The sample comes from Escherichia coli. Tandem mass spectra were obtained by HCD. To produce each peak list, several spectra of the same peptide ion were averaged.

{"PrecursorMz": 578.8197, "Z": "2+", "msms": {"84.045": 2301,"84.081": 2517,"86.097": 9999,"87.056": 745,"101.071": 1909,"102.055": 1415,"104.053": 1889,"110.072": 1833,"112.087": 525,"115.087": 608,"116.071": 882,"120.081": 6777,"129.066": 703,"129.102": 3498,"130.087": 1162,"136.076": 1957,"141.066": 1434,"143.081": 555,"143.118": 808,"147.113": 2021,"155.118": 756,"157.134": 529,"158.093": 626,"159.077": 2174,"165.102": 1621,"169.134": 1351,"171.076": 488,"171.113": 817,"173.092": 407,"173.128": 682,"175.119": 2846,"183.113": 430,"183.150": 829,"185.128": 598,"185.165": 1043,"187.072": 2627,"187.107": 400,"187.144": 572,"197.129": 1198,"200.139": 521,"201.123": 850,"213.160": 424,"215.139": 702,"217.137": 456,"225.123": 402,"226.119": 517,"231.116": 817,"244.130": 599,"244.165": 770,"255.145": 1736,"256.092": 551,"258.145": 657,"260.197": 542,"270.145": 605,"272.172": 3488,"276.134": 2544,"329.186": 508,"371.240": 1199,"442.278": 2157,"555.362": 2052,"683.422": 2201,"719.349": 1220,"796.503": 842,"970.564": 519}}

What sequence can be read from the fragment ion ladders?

The precursor has m/z 578.8197 and charge 2+, which gives a neutral mass of 1155.625 Da.

y series, reading in from the C-terminus, initial value water plus a proton (19.018):
y1 175.119: +156.101 = R
y2 272.172: +97.053 = P
y3 371.240: +99.068 = V
y4 442.278: +71.038 = A
y5 555.362: +113.084 = L/I
y6 683.422: +128.060 = Q
y7 796.503: +113.081 = L/I
y9 970.564: +174.061 = a gap that fits A + C, or S + S (order open)
Delta (MH+ - last y): 186.07 = a gap that fits W, or A + D, or E + G (order open)

Partial sequence: [186.07 Da][174.061 Da]LQLAVPR. Any L could be I.

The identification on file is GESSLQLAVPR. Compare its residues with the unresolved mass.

186.07 Da is GE, whose residues add up to 186.064.
174.061 Da is SS, whose residues add up to 174.064.
Its calculated mass is 1155.625 Da, and the precursor gives 1155.625.

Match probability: 99%
Interpreted peaks:
ion	m/z
immonium E-H2O	84.045
immonium L/I	86.097
immonium Q	101.071
immonium E	102.055
immonium R-NH3	112.087
y1-NH3	158.093
a2	159.077
y1	175.119
b2	187.072
y2-NH3	255.145
b3-H2O	256.092
y2	272.172
internal-SLQ	329.186
y3	371.240
y4	442.278
y5	555.362
y6	683.422
y7	796.503
y9	970.564